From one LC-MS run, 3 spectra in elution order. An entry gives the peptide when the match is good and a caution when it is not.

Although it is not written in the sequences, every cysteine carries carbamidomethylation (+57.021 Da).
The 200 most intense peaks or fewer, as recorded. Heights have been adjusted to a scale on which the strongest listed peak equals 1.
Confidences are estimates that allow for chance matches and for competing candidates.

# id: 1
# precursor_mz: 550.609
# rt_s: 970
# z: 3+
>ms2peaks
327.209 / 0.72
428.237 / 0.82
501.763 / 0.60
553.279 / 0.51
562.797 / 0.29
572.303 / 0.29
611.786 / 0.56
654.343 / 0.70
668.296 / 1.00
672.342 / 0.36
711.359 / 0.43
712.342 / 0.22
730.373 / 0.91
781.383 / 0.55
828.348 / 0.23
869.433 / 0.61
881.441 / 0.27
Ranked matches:
* KVEAPETNIDKT(+79.97)PK, highly likely, 90%
Annotated peaks: y_10-H3PO4++ = 562.797; y_10++ = 611.786; b_6+ = 654.343; y_5+ = 668.296; y_6+ = 781.383; b_8+ = 869.433

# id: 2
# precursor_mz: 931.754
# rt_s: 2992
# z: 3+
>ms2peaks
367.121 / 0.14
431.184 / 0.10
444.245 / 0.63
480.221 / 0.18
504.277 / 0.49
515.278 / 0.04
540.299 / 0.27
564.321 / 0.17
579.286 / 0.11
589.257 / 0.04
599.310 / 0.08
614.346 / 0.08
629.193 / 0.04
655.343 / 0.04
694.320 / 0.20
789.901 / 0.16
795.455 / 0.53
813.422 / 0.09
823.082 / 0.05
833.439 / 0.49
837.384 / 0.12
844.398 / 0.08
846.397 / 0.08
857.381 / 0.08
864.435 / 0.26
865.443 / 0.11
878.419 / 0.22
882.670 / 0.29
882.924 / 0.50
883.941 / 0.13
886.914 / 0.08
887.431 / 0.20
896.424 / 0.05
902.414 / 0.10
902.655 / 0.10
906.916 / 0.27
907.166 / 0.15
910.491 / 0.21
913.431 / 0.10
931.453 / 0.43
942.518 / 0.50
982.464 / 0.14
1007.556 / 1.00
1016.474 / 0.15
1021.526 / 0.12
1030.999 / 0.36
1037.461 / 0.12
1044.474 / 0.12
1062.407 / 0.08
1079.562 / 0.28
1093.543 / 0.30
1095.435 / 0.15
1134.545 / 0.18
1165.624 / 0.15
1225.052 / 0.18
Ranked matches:
* M(+15.99)DS(+79.97)NIQGIENPGFEASPPAQGIPEAK, less likely, 35%
* M(+15.99)DSNIQGIENPGFEAS(+79.97)PPAQGIPEAK, less likely, 25%
* something else, about even, 40%
Annotated peaks (best match): y_4+ = 444.245; y_10++ = 504.277; y_5-NH3+ = 540.299; internal PGFEAS = 589.257; y_6+ = 614.346; y_16-NH3++ = 789.901; y_24+++ = 844.398; b_8-H3PO4+ = 857.381; y_9+ = 910.491; y_10+ = 1007.556; y_12+ = 1165.624

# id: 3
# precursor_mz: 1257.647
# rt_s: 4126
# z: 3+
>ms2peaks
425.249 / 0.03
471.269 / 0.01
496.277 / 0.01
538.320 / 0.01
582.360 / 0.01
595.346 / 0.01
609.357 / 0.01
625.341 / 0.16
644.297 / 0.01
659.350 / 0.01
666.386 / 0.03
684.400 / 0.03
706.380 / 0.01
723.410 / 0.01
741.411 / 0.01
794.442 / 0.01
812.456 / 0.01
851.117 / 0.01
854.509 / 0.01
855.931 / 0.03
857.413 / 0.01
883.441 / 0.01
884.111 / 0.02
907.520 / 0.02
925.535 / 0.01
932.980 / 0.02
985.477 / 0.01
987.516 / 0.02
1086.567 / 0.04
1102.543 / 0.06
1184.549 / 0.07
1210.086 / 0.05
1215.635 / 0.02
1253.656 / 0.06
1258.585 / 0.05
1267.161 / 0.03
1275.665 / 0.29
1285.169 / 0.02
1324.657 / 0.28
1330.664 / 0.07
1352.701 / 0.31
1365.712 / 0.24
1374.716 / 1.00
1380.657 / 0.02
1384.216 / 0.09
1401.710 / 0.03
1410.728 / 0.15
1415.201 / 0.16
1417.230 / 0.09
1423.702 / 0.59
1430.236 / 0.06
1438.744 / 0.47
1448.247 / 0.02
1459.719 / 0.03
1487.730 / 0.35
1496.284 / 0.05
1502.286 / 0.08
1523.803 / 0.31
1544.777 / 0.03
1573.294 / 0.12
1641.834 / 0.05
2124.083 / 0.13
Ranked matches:
* LELASLGLGAPTPPSGLSQGPTSWLRPPPTS(+79.97)PGPQAR, more likely than not, 80%
* LELASLGLGAPTPPSGLSQGPTSWLRPPPT(+79.97)SPGPQAR, less likely, 10%
Annotated peaks (best match): y_4+ = 471.269; b_5-H2O+ = 496.277; b_6-H2O+ = 609.357; y_6+ = 625.341; b_7-H2O+ = 666.386; b_7+ = 684.400; internal PTSWLR = 741.411; b_9+ = 854.509; b_10-H2O+ = 907.520; b_10+ = 925.535; y_11-H3PO4+ = 1086.567; y_11+ = 1184.549; y_25-H3PO4++ = 1275.665; b_26-H2O++ = 1285.169; y_25++ = 1324.657; y_27-H3PO4++ = 1374.716; y_27-NH3++ = 1415.201; y_27++ = 1423.702; y_29-H3PO4++ = 1438.744; y_29++ = 1487.730; y_31-H3PO4++ = 1523.803; b_33-H2O++ = 1641.834

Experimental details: Organism(s): Homo sapiens. Conditions of this sample: strain: P31/FUJ; material: acute myeloid leukaemia cell line cells; health: acute myeloid leukaemia; treatment: cytarabine; dose: 2 µM; time: 24 h; extract: phosphopeptide enrichment (TiO2). Digest: trypsin. The instrument was Q Exactive.